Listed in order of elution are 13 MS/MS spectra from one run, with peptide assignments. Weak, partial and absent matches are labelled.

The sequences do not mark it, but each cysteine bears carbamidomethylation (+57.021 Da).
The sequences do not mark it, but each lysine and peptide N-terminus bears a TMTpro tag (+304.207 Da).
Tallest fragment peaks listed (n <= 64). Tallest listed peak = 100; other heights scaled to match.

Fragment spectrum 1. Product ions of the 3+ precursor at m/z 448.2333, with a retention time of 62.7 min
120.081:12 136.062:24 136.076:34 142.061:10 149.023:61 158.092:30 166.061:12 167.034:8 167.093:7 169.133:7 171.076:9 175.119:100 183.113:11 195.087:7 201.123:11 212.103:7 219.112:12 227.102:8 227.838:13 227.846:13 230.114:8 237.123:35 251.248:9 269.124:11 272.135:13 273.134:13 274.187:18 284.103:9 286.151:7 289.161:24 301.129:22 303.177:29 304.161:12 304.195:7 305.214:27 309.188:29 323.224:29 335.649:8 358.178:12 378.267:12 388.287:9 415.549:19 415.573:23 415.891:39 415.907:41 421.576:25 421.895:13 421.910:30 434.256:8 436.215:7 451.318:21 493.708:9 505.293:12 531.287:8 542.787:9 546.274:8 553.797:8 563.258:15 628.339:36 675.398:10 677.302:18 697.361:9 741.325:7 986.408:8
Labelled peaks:
y1-NH3+: 158.092
y1+: 175.119
y2-NH3+: 286.151
y2+: 303.177
tag ion: 305.214
b3-H3PO4++: 309.188
b3++: 358.178
parent-H3PO4+++: 415.573
y4+: 531.287
y5+: 628.339
y6-H3PO4+: 697.361
Peptide call: SRS[Phospho]PVEQR [85%] / S[Phospho]RSPVEQR [15%]
Precursor mass error: +4.0 ppm

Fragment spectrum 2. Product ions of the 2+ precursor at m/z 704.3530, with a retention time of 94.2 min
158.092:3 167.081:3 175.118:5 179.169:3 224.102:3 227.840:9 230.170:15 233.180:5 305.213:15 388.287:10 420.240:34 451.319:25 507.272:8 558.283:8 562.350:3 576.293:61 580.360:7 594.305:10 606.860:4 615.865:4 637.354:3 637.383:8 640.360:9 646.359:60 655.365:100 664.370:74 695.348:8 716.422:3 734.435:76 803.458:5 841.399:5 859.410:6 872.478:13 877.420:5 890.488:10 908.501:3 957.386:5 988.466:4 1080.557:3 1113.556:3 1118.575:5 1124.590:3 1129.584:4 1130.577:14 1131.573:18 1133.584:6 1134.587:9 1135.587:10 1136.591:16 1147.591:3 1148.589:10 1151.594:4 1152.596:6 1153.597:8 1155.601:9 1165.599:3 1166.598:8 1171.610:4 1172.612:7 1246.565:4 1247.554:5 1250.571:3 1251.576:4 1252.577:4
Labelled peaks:
tag ion: 305.213
b1+: 420.240
y1+: 451.319
b2+: 507.272
y2-H2O+: 562.350
b3-H3PO4+: 576.293
y2+: 580.360
y3+: 637.383
parent-H3PO4++: 655.365
parent-H2O++: 695.348
y4-H2O+: 716.422
y4+: 734.435
y5-H3PO4+: 803.458
b6-H3PO4+: 859.410
y6-H3PO4+: 890.488
b6+: 957.386
y6+: 988.466
Peptide call: DSS[Phospho]PGEK [99%]
Precursor mass error: -1.8 ppm

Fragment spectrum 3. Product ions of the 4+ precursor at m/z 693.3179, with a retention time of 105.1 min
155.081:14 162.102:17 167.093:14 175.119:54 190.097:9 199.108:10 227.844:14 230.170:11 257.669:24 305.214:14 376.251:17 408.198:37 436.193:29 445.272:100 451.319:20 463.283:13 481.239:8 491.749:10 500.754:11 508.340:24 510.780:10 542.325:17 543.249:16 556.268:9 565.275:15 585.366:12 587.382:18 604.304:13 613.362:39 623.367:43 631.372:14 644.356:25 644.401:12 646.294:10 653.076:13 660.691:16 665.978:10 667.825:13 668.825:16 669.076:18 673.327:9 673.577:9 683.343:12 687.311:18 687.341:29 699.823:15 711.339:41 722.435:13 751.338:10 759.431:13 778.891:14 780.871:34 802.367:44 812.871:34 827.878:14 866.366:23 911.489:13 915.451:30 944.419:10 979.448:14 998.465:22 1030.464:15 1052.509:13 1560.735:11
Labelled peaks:
y1+: 175.119
tag ion: 305.214
b1+: 376.251
int(PGSGH): 436.193
b2-H3PO4+: 445.272
b3-H3PO4+: 542.325
b2+: 543.249
y5+: 604.304
b4-H3PO4+: 613.362
y13-CH4SO++: 667.825
parent-H3PO4++++: 668.825
parent-H3PO4++++ isotope: 669.076
a4+: 683.343
y20+++: 687.311
y6-CH4SO+: 687.341
y13++: 699.823
b4+: 711.339
y6+: 751.338
b15-H3PO4++: 778.891
y15-CH4SO++: 780.871
y7-CH4SO+: 802.367
y15++: 812.871
b15++: 827.878
y7+: 866.366
b8-H3PO4+: 911.489
y8-CH4SO+: 915.451
y18-H2O++: 944.419
y8+: 979.448
y20-CH4SO++: 998.465
y20++: 1030.464
y9-CH4SO+: 1052.509
y15-CH4SO+: 1560.735
Peptide call: AS[Phospho]PAPGSGHPEGPGAHLDM[Oxidation]NSLDR [99%]
Precursor mass error: -2.8 ppm

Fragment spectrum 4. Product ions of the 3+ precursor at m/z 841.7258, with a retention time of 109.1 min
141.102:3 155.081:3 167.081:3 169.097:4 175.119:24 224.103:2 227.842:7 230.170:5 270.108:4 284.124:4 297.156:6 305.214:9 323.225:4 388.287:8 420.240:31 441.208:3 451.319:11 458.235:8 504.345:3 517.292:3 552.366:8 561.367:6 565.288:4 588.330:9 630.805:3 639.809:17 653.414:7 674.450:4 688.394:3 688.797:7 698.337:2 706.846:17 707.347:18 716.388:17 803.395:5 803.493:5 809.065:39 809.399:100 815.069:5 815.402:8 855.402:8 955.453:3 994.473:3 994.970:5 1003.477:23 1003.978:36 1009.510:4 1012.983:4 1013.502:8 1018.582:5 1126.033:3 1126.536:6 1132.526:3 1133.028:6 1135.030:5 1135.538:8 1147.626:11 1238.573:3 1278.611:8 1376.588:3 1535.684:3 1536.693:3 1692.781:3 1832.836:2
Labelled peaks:
y1+: 175.119
int(PGE): 284.124
int(PAQ): 297.156
tag ion: 305.214
b1+: 420.240
y4-NH3+: 441.208
y4+: 458.235
b2+: 517.292
y11++: 565.288
b3+: 588.330
a4+: 688.394
y14-NH3++: 698.337
y14++: 706.846
y14++ isotope: 707.347
b4+: 716.388
parent-H3PO4+++: 809.065
parent-H3PO4+++ isotope: 809.399
y17-H3PO4++: 855.402
y20-H3PO4++: 1003.477
y20-H3PO4++ isotope: 1003.978
b7-H3PO4+: 1013.502
b20-H3PO4++: 1126.033
b20-H3PO4++ isotope: 1126.536
b10-H2O+: 1376.588
Peptide call: DPAQPMS[Phospho]PGEATQSGARPADR [90%]
Precursor mass error: +0.4 ppm

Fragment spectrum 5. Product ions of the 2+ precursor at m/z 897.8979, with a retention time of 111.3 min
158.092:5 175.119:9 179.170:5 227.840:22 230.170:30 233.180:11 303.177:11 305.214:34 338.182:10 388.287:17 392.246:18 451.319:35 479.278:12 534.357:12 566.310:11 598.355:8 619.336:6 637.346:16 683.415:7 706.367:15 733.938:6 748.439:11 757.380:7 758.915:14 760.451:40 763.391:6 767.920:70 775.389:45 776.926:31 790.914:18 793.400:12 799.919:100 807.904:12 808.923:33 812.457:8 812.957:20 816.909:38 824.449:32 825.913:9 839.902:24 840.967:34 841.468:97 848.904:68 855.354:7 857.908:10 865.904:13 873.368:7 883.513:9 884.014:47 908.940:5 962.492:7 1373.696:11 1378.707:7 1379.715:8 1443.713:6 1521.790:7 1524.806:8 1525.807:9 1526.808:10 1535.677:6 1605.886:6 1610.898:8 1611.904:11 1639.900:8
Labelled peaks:
tag ion: 305.214
b1+: 392.246
y1+: 451.319
b2+: 479.278
y2-CH4SO+: 534.357
b3+: 566.310
y2+: 598.355
b4-H2O+: 619.336
b4+: 637.346
b5-H3PO4+: 706.367
y4-CH4SO+: 760.451
y4+: 824.449
parent-H3PO4++: 848.904
b6-H3PO4+: 873.368
Peptide call: SSSAS[Phospho]S[Phospho]PEM[Oxidation]K [99%]
Precursor mass error: +0.4 ppm

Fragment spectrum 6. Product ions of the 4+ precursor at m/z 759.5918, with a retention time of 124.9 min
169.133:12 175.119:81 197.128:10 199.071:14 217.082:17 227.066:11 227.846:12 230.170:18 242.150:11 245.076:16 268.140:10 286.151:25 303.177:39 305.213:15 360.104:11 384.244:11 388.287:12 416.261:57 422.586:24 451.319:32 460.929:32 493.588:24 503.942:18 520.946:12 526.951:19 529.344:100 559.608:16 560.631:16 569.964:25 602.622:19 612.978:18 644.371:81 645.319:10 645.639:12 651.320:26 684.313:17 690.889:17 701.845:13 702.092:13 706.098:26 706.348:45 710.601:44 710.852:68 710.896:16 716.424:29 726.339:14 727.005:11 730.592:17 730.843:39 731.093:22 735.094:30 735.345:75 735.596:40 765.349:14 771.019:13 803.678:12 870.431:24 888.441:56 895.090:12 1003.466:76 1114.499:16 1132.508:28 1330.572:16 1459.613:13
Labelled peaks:
y1+: 175.119
int(DE-CO): 217.082
int(DE-H2O): 227.066
int(LQ): 242.150
int(DE): 245.076
y2-NH3+: 286.151
y2+: 303.177
tag ion: 305.213
int(DDE): 360.104
y3+: 416.261
b7+++: 493.588
y4+: 529.344
y5+: 644.371
b7-H3PO4++: 690.889
parent-H3PO4++++: 735.094
parent-H3PO4++++ isotope: 735.345
parent-H3PO4++++ 2nd isotope: 735.596
y7-H2O+: 870.431
y7+: 888.441
y8+: 1003.466
y9-H2O+: 1114.499
y9+: 1132.508
y11-H3PO4+: 1330.572
y12-H3PO4+: 1459.613
Peptide call: RKTSS[Phospho]DDES[Phospho]EEDEDDLLQR [45%] / RKTS[Phospho]SDDES[Phospho]EEDEDDLLQR [40%] / RKT[Phospho]SSDDES[Phospho]EEDEDDLLQR [10%]

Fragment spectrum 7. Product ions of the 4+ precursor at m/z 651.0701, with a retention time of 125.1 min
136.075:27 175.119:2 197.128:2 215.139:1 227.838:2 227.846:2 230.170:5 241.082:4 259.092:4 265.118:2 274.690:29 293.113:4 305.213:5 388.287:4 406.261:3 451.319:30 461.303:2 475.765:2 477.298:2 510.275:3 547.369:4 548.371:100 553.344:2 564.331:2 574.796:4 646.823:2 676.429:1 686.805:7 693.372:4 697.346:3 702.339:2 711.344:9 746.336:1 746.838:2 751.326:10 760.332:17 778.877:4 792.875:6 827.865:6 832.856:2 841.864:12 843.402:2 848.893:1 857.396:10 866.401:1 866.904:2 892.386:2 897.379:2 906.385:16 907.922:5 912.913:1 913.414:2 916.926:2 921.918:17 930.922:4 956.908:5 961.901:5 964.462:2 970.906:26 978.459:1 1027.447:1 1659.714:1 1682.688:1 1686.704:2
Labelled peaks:
immonium Y: 136.075
int(EE-H2O): 241.082
int(EE): 259.092
int(EY-CO): 265.118
y2++: 274.690
int(EY): 293.113
tag ion: 305.213
b1+: 406.261
y1+: 451.319
b6++: 475.765
b2+: 477.298
b7-H3PO4++: 510.275
y2+: 548.371
b3+: 564.331
b8-H3PO4++: 574.796
b10-H2O++: 686.805
b4+: 693.372
b11-H3PO4++: 711.344
b11-H2O++: 751.326
b11++: 760.332
b12-H3PO4++: 792.875
b12-H2O++: 832.856
b12++: 841.864
b13-H3PO4++: 857.396
b13-H2O++: 897.379
b13++: 906.385
b14-H3PO4++: 921.918
b14-H2O++: 961.901
b14++: 970.906
b15-H3PO4++: 978.459
b15++: 1027.447
Peptide call: TASETRS[Phospho]EGSEYEEIPK [95%]
Precursor mass error: +0.3 ppm

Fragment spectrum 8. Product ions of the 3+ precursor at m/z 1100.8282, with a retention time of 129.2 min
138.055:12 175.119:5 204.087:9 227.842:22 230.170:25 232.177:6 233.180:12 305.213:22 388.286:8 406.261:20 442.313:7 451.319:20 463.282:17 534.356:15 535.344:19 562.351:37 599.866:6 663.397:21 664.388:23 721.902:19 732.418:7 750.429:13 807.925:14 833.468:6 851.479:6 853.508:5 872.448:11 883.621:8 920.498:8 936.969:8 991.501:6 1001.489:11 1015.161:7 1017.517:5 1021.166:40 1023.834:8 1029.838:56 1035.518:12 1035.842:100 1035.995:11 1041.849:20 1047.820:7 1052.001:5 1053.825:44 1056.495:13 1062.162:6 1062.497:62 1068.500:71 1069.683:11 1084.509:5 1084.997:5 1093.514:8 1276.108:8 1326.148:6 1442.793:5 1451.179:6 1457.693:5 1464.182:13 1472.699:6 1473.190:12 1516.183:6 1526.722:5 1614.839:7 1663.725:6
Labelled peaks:
tag ion: 305.213
b1+: 406.261
y2++: 442.313
y1+: 451.319
b2+: 463.282
a3+: 534.356
y4++: 535.344
b3+: 562.351
y5++: 599.866
b4+: 663.397
b5-H2O+: 732.418
b5+: 750.429
b6-H2O+: 833.468
b6+: 851.479
y2+: 883.621
b7-H3PO4+: 920.498
b8-H3PO4+: 1035.518
y4+: 1069.683
Peptide call: TGVTSTS[Phospho]DS[Phospho]EEEGDDQEGEKK [95%]
Precursor mass error: -4.9 ppm

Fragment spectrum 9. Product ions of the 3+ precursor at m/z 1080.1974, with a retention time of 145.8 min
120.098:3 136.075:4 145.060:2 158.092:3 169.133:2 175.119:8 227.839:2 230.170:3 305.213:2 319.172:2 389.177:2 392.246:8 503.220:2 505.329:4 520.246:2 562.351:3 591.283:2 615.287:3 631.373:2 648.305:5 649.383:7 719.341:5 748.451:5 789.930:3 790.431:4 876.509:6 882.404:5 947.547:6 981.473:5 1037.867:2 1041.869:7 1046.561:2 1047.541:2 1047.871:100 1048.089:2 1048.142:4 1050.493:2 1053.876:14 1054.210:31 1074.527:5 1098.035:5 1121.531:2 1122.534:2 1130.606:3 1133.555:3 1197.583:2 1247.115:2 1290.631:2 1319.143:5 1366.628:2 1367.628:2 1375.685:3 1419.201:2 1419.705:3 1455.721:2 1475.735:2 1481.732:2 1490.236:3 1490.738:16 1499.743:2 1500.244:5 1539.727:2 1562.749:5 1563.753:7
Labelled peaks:
immonium Y: 136.075
y1-NH3+: 158.092
y1+: 175.119
tag ion: 305.213
y3+: 319.172
y4-NH3+: 389.177
b1+: 392.246
y6-NH3+: 503.220
b2+: 505.329
y6+: 520.246
b3+: 562.351
y7+: 591.283
b4-H2O+: 631.373
y8+: 648.305
b4+: 649.383
y9+: 719.341
b5+: 748.451
b13++: 789.930
b13++ isotope: 790.431
b6+: 876.509
y10+: 882.404
b7+: 947.547
y11+: 981.473
parent-H3PO4+++: 1047.541
y12-H3PO4+: 1050.493
parent-NH3+++: 1074.527
y13-H3PO4+: 1121.531
y13-H3PO4+ isotope: 1122.534
y16-H3PO4+: 1366.628
y29++: 1367.628
y18-H3PO4+: 1562.749
y18-H3PO4+ isotope: 1563.753
Peptide call: SLGSVQAPSYGARPVSSAAS[Phospho]VYAGAGGSGSR [90%]
Precursor mass error: -1.1 ppm

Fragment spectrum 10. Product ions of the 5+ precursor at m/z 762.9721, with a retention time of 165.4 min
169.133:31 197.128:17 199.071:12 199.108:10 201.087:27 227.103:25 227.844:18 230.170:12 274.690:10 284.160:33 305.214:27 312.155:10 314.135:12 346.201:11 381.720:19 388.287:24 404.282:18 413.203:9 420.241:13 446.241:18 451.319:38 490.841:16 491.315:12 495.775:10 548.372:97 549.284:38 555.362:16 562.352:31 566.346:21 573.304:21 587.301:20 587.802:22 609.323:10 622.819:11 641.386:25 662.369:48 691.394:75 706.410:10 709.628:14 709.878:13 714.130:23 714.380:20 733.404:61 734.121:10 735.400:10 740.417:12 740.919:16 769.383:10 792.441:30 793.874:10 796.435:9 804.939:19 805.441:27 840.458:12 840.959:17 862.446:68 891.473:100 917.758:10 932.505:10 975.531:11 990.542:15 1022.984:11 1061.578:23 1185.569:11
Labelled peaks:
int(PVS): 284.160
tag ion: 305.214
int(SPE): 314.135
b1+: 404.282
int(VSPE): 413.203
y1+: 451.319
b2+: 491.315
b3+: 562.352
y2+: 566.346
int(PVSPEV): 609.323
b4+: 691.394
y4+: 792.441
y11-H3PO4++: 793.874
b6+: 891.473
y6-H3PO4+: 932.505
b7+: 990.542
b8+: 1061.578
Peptide call: VSAEAEVAPVSPEVTQEVVEEHCAS[Phospho]PEDK [90%]
Precursor mass error: +1.0 ppm

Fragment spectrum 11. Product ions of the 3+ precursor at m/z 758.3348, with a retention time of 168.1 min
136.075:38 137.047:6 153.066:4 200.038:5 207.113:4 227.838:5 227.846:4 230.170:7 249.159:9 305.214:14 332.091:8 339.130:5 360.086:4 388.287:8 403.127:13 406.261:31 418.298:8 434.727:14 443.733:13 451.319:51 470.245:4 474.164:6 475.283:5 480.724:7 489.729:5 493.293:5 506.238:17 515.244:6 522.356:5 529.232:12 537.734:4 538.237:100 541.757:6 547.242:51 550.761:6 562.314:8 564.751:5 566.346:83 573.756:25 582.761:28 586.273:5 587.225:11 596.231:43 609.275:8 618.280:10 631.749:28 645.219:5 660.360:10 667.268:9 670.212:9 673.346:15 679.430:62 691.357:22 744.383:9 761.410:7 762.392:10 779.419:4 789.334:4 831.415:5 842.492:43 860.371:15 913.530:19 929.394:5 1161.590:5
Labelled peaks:
immonium Y: 136.075
tag ion: 305.214
b1+: 406.261
y1+: 451.319
b2-H2O+: 475.283
b2+: 493.293
b3-H3PO4+: 562.314
y2+: 566.346
y3+: 679.430
b4-H3PO4+: 691.357
b5-H3PO4+: 762.392
b4+: 789.334
y4+: 842.492
b5+: 860.371
y5+: 913.530
b6-H3PO4+: 929.394
Peptide call: TSS[Phospho]EAS[Phospho]M[Oxidation]DAAYLDK [90%] / TS[Phospho]SEAS[Phospho]M[Oxidation]DAAYLDK [5%]
Precursor mass error: -1.9 ppm

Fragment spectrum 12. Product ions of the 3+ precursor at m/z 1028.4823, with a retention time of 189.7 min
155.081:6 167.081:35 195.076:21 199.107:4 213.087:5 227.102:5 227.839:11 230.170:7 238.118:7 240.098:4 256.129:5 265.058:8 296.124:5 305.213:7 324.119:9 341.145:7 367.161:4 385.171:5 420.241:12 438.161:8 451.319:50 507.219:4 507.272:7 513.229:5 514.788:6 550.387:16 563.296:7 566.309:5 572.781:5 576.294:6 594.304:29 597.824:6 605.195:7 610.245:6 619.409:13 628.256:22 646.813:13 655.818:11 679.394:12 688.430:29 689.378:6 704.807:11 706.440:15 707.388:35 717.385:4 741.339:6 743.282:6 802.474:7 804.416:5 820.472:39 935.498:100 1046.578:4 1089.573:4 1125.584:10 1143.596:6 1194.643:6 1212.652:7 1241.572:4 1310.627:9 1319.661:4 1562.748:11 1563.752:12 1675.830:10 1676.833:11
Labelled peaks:
int(PG): 155.081
int(PE-CO): 199.107
int(DP): 213.087
int(PE): 227.102
int(PGT-H2O): 238.118
int(PGT): 256.129
int(PS[Phospho]): 265.058
tag ion: 305.213
int(PEN): 341.145
int(PGTE): 385.171
b1+: 420.241
y1+: 451.319
b2+: 507.272
int(PGTEQ): 513.229
y2+: 550.387
a3+: 566.309
y7++: 572.781
b3-H2O+: 576.294
b3+: 594.304
int(PS[Phospho]PEN): 605.195
y3-H3PO4+: 619.409
int(PGTEQD): 628.256
y9-H3PO4++: 655.818
a4+: 679.394
b4-H2O+: 689.378
y9++: 704.807
y4-H3PO4+: 706.440
b4+: 707.388
y3+: 717.385
y4+: 804.416
b5+: 820.472
b6+: 935.498
y7-H3PO4+: 1046.578
b8+: 1089.573
y9-H3PO4+: 1310.627
b10+: 1319.661
b12+: 1562.748
b12+ isotope: 1563.752
b13+: 1675.830
b13+ isotope: 1676.833
Peptide call: DSSIIDPGTEQDLPS[Phospho]PENSS[Phospho]VK [98%]
Precursor mass error: -1.0 ppm

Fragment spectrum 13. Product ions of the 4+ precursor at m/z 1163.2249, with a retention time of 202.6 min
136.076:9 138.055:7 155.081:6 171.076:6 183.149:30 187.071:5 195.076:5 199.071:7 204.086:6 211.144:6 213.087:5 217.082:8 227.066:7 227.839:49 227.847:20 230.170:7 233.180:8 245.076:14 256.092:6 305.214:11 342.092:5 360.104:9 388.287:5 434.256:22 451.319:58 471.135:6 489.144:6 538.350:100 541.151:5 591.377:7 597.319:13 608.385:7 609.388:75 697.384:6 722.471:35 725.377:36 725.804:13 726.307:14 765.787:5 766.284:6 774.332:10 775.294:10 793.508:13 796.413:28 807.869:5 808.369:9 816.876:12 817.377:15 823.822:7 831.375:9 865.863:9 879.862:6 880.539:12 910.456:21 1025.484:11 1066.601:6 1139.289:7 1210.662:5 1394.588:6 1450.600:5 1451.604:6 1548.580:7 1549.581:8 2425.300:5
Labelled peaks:
immonium Y: 136.076
int(GP): 155.081
int(PI-CO): 183.149
int(GE): 187.071
int(TD-H2O): 199.071
int(PI): 211.144
int(TD): 217.082
int(DE-H2O): 227.066
int(DE): 245.076
tag ion: 305.214
int(DDE-H2O): 342.092
int(DDE): 360.104
b1+: 434.256
y1+: 451.319
int(DEDE): 489.144
y2+: 538.350
y3-H2O+: 591.377
b2+: 597.319
y3+: 609.388
a3+: 697.384
y4+: 722.471
b3+: 725.377
y5+: 793.508
b4+: 796.413
y6+: 880.539
b5+: 910.456
b6+: 1025.484
y8+: 1066.601
y10+: 1210.662
b11-H3PO4+: 1548.580
b11-H3PO4+ isotope: 1549.581
Peptide call: EYQANDS[Phospho]DS[Phospho]DGPILYTDDEDEDEDEDGSGESALASK [85%]
Precursor mass error: +0.7 ppm

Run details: In terms of species, the sample is from Homo sapiens. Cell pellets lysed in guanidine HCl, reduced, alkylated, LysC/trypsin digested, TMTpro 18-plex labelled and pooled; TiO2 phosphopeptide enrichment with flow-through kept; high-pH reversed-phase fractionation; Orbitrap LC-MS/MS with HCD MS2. Recorded for this sample: method: TMTpro 18-plex, Orbitrap HCD MS2. Protease for the digest: trypsin. Note that fragmentation was by HCD.